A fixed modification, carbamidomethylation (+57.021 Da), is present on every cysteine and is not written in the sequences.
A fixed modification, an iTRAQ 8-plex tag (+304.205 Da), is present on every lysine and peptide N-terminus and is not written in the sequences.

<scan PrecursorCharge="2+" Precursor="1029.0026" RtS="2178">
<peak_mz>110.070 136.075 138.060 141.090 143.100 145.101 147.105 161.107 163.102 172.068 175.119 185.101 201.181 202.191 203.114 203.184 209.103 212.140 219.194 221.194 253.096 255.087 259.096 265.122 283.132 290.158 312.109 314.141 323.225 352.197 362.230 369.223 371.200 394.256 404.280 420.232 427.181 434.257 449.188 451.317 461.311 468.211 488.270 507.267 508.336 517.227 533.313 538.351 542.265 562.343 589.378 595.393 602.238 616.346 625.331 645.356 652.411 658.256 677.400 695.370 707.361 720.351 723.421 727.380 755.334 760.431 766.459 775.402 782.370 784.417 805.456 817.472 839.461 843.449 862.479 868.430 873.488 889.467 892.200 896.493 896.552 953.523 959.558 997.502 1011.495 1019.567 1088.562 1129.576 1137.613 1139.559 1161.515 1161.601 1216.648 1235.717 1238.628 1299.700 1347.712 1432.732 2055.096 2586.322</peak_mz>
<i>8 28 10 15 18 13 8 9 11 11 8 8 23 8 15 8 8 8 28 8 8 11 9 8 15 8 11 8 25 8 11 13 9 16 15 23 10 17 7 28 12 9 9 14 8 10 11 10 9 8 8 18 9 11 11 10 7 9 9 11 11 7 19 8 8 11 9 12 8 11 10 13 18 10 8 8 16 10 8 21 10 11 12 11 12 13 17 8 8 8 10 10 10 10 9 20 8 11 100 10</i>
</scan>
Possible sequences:
1) DSGSMYTDWDILPPR (good)
Precursor error: +1.4 ppm
Matched intensity: 12%
Bond coverage: 7 of 14
Precursor neutral mass: 2055.991 Da
Residues whose order the peaks leave open: G3-M5, Y6-D8, W9-D10
Fragment assignments: 175.119 y1 | 369.223 y3 | 595.393 y5 | 896.493 y7 | 420.232 b1 | 507.267 b2 | 782.370 b5 | 1161.515 b8 | 352.197 y3-17 | 136.075 immonium Y

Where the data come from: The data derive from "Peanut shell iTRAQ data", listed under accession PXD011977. In terms of species, the sample is from Arachis hypogaea. Conditions of this sample: run type: fraction series; material: shell; extract: high-pH reversed-phase peptide fraction; itraq channels: mixed treatment conditions. The peptides come from proteins digested with trypsin. The instrument was TripleTOF 5600.